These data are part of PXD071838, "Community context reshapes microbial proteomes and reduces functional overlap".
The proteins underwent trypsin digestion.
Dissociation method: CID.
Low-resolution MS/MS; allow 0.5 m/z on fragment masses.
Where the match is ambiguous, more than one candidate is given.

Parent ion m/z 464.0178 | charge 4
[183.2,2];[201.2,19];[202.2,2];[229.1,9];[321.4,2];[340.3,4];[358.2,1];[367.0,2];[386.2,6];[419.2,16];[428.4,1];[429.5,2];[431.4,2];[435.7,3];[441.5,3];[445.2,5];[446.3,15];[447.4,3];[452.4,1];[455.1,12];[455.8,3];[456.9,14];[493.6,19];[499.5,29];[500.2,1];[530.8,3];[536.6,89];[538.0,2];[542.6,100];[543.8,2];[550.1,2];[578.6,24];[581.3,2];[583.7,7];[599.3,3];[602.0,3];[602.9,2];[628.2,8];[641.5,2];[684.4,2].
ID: DLEQIVGLQTDKPLKR
Confidence: confident, 99%
Other contenders: n/a
Elemental formula: C81H141N23O26
Precursor mass error: +0.2 ppm
Matched intensity: 72%
Observed mass: 1852.042 Da
Order not shown by the fragments: D1-L2, E3-Q4, G7-D11, K12-R16
Explained peaks: {"a2": 201.2, "b2": 229.1, "y5^2": 321.4, "b3-H2O": 340.3, "y11^3": 419.2, "y12^3": 456.9, "y8^2 or y13-H2O^3": 493.6, "y14-H2O^3": 536.6, "y14^3": 542.6, "y10^2": 578.6, "b5": 599.3, "y11^2": 628.2, "y12^2": 684.4}